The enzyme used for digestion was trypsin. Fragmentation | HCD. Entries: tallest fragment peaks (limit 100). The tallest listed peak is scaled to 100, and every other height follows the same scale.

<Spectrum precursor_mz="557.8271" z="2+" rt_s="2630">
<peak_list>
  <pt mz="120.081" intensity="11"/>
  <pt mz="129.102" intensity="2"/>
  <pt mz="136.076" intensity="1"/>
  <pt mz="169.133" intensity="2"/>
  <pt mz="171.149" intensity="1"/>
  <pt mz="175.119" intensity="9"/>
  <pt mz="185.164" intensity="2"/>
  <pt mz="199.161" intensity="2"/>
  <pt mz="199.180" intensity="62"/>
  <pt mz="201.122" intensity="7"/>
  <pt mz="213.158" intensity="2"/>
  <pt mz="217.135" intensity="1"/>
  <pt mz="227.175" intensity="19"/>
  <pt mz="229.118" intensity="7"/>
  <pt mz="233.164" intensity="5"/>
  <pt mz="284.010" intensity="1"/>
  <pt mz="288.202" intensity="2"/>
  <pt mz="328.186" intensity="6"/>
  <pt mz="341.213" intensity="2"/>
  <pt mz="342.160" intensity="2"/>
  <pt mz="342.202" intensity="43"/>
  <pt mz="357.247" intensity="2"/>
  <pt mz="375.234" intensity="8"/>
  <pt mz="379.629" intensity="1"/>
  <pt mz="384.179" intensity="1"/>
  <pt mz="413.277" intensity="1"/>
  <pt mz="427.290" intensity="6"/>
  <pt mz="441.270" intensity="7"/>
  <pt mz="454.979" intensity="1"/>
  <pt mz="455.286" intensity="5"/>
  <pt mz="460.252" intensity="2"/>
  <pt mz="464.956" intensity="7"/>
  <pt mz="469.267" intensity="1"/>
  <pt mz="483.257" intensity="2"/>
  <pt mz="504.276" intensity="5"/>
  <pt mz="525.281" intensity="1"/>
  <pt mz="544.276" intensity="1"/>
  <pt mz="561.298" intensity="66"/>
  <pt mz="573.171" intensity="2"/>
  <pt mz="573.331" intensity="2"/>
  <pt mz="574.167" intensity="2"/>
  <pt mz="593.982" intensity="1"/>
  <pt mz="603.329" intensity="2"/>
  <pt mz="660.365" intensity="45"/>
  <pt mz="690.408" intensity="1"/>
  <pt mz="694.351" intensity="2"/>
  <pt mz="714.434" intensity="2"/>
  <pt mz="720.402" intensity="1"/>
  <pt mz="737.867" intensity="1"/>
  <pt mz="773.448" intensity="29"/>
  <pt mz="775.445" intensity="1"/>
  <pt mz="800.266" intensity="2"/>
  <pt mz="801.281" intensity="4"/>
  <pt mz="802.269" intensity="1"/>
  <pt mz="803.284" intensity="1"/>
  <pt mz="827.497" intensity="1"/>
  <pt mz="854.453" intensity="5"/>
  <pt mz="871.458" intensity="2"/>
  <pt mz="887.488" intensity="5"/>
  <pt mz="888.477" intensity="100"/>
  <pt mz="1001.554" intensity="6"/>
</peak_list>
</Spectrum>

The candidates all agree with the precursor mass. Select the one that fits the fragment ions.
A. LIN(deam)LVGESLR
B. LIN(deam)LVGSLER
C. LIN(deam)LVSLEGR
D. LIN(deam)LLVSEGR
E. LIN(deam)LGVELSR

A: LIN(deam)LVGESLR. How many b and y ions does each candidate match? 12 for A, 10 for B, 9 for C, 8 for D and 10 for E.

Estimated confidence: near certain, 99%
Assignments: 888.477 = y8; 561.298 = y5; 199.180 = a2; 660.365 = y6; 342.202 = b3; 773.448 = y7; 227.175 = b2; 175.119 = y1; 375.234 = y3; 441.270 = internal IN(deam)LV; 229.118 = internal IN(deam); 201.122 = internal SL; 1001.554 = y9; 328.186 = internal N(deam)LV; 427.290 = a4; 504.276 = y4; 455.286 = b4; 185.164 = internal LV-CO; 288.202 = y2; 213.158 = internal LV; 871.458 = y8-NH3; 544.276 = y5-NH3